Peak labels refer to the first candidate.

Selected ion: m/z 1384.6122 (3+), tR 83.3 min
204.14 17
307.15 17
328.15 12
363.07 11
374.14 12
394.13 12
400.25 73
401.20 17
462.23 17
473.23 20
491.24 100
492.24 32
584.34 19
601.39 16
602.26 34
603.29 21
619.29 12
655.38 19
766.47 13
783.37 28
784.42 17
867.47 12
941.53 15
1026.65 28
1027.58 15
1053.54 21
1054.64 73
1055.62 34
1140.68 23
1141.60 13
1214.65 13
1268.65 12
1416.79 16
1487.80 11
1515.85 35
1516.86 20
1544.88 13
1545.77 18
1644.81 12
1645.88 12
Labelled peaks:
307.15	y2 +C(cam)K
394.13	y3 +S
491.24	y4 +P
619.29	y5 +Q
766.47	y6 +F
867.47	y7 +T
1053.54	y9 +GE
1140.68	y10 +S
1268.65	y11 +Q
1544.88	y13 +IY
400.25	b3 +(cam)-RAD
584.34	b5 +PS
655.38	b6 +A
328.15	b6(2+)
783.37	b7 +Q
941.53	b9 +TG
1054.64	b10 +I
1214.65	b11 +C(cam)
1416.79	b13 +MA
1515.85	b14 +V
1644.81	b15 +E
473.23	y4-H2O
601.39	y5-H2O
602.26	y5-NH3
1026.65	a10
1487.80	a14
401.20	b3+i
492.24	y4+i
784.42	b7+i
1055.62	b10+i
1141.60	y10+i
1516.86	b14+i
1645.88	b15+i
Putative peptide: (cam)-RADPSAQTGIC(cam)MAVEGDNC(cam)VFDGVIYQSGETFQPSC(cam)K (confidence 70%)

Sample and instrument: Cleaved with trypsin. Fragmentation used: HCD. Fragment tolerance: 0.5 m/z.